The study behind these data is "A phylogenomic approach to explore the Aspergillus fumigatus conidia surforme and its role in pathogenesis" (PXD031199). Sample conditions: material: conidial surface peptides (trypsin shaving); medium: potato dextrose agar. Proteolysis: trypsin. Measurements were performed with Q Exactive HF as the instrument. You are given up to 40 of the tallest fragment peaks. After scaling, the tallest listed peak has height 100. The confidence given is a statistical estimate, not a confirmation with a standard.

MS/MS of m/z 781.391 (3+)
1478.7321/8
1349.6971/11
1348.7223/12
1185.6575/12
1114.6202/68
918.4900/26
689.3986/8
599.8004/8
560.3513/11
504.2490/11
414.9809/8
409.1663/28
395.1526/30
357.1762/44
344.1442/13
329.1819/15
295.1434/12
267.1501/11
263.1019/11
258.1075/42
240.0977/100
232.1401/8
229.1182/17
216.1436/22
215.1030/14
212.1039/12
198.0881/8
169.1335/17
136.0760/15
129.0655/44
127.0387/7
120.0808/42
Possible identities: {"(+42.01)-SQVFFDVEYAPVGTAETKVGR": 0.99}
Modified residues: acetylation on the N-terminus; Theoretical neutral mass: 2341.1590 Da; Backbone bonds with an ion: 9 of 20; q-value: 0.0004
Ion assignments:
1478.7321/8 = unassigned
1349.6971/11 = unassigned
1348.7223/12 = y13
1185.6575/12 = y12
1114.6202/68 = y11
918.4900/26 = unassigned
689.3986/8 = y6
599.8004/8 = unassigned
560.3513/11 = y5
504.2490/11 = b4
414.9809/8 = unassigned
409.1663/28 = unassigned
395.1526/30 = unassigned
357.1762/44 = b3
344.1442/13 = internal DVE
329.1819/15 = a3
295.1434/12 = internal FF
267.1501/11 = internal FF-CO
263.1019/11 = internal FD
258.1075/42 = b2
240.0977/100 = b2-H2O
232.1401/8 = y2
229.1182/17 = internal VE
216.1436/22 = unassigned
215.1030/14 = internal DV
212.1039/12 = unassigned
198.0881/8 = unassigned
169.1335/17 = unassigned
136.0760/15 = immonium Y
129.0655/44 = unassigned
127.0387/7 = unassigned
120.0808/42 = immonium F